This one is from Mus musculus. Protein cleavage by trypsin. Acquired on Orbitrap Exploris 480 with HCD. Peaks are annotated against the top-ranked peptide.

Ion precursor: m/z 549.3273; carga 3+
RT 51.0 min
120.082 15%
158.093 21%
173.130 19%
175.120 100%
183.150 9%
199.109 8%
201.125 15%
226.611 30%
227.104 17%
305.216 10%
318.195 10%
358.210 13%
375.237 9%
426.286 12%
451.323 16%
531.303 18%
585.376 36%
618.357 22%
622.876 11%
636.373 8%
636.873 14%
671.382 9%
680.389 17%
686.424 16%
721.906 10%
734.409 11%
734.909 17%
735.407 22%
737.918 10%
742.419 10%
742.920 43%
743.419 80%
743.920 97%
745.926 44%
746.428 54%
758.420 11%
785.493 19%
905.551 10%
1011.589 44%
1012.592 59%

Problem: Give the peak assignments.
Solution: 158.093 is y1-NH3, 175.120 is y1, 305.216 is whole tag, 318.195 is b3++, 358.210 is y3-NH3, 375.237 is y3, 531.303 is b7++, 585.376 is y5, 618.357 is b3-NH3, 636.373 is b9++, 686.424 is y6, 785.493 is y7, 1011.589 is y9

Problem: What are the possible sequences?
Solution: (+304.21)-SSRPEVTPISLR (99%)

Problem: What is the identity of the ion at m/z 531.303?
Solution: At m/z 531.303: b7++, corresponding to the first 7 residues (SSRPEVT), charge 2+.

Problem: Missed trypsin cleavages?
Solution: None present.